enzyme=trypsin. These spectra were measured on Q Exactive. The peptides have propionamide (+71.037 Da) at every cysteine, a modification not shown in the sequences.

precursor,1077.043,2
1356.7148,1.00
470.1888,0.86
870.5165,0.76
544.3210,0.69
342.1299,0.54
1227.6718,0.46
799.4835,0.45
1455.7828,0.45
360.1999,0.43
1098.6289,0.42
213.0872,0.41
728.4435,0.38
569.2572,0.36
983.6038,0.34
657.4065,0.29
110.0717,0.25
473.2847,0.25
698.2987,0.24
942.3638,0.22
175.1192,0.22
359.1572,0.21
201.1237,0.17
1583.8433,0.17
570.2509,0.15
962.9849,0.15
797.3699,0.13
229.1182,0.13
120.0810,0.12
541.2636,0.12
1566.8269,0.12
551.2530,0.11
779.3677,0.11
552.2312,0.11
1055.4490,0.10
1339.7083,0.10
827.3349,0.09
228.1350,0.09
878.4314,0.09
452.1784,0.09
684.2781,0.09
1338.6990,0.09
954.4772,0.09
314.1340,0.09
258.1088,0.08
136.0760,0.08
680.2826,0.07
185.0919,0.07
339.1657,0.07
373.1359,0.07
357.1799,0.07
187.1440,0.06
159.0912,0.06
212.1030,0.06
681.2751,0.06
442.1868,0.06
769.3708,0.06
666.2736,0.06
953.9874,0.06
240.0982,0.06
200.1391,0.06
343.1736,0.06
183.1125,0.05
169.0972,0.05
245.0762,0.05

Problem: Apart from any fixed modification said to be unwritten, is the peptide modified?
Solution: Modifications to report: none.

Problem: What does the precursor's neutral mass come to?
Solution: In daltons, 2152.071, from (m/z − 1.00728) × 2.

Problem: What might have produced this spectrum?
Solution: DLPDEQVEEDIAAAIALGQR (99%)

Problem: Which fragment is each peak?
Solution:
* 175.1192 = y1
* 360.1999 = y3
* 473.2847 = y4
* 544.3210 = y5
* 657.4065 = y6
* 728.4435 = y7
* 799.4835 = y8
* 870.5165 = y9
* 983.6038 = y10
* 1098.6289 = y11
* 1227.6718 = y12
* 1356.7148 = y13
* 1455.7828 = y14
* 1583.8433 = y15
* 962.9849 = y18²⁺
* 229.1182 = b2
* 698.2987 = b6
* 797.3699 = b7
* 1055.4490 = b9
* 343.1736 = y3-NH3
* 1338.6990 = y13-H2O
* 1566.8269 = y15-NH3
* 953.9874 = y18-H2O²⁺
* 954.4772 = y18-NH3²⁺
* 552.2312 = b5-H2O
* 681.2751 = b6-NH3
* 201.1237 = a2
* 769.3708 = a7
* 185.0919 = int(PD-CO)
* 200.1391 = int(QV-CO)
* 213.0872 = int(PD)
* 228.1350 = int(QV)
* 240.0982 = int(EQ-H2O)
* 245.0762 = int(DE)
* 258.1088 = int(EQ)
* 339.1657 = int(EQV-H2O)
* 342.1299 = int(PDE)
* 357.1799 = int(EQV)
* 373.1359 = int(DEQ)
* 470.1888 = int(PDEQ)
* 569.2572 = int(PDEQV)
* 1339.7083 = y13-H2O+i

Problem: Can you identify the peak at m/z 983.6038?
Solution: m/z 983.6038 is assigned as y10, that is, the last 10 residues (IAAAIALGQR), charge 1+.

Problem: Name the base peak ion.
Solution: m/z 1356.7148 is y13: the last 13 residues (EEDIAAAIALGQR), charge 1+.

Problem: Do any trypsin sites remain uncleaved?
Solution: There are none.